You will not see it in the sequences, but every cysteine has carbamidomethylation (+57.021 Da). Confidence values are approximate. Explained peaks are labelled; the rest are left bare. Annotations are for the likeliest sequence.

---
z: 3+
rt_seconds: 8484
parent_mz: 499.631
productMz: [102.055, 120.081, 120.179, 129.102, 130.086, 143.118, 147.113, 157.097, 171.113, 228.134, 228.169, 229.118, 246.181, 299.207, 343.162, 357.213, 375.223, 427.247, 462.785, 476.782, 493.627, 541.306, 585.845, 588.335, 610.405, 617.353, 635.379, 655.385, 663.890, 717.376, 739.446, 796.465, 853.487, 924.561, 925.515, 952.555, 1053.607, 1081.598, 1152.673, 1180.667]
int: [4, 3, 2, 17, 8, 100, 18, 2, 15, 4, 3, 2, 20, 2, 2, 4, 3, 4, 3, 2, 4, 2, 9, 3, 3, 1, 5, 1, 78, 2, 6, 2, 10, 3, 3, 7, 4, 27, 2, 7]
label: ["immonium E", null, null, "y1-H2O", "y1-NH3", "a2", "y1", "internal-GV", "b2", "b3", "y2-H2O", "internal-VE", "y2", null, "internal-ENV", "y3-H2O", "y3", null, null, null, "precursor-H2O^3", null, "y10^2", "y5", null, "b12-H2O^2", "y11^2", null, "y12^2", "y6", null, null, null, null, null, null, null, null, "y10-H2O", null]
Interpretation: GIGVARILENVEVK, 0.99
Modified residues: none
From protein: Peptidyl-prolyl cis-trans isomerase D (PPID, Q08752)
Location: 155-168
Neutral mass: 1495.871 Da
Stretches of unproven order: G1-I2, A5-L8, N10-V11

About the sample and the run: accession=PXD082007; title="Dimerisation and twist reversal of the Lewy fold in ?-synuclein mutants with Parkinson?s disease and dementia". Sample species: Homo sapiens. Sarkosyl-insoluble pellets dissolved in hexafluoroisopropanol, dried, reduced/alkylated in urea, digested with Lys-C then trypsin, desalted on C18/Poros R3 stage tips; label-free LC-MS/MS on Q Exactive Plus Orbitrap. Protease: trypsin. Fragmentation = HCD.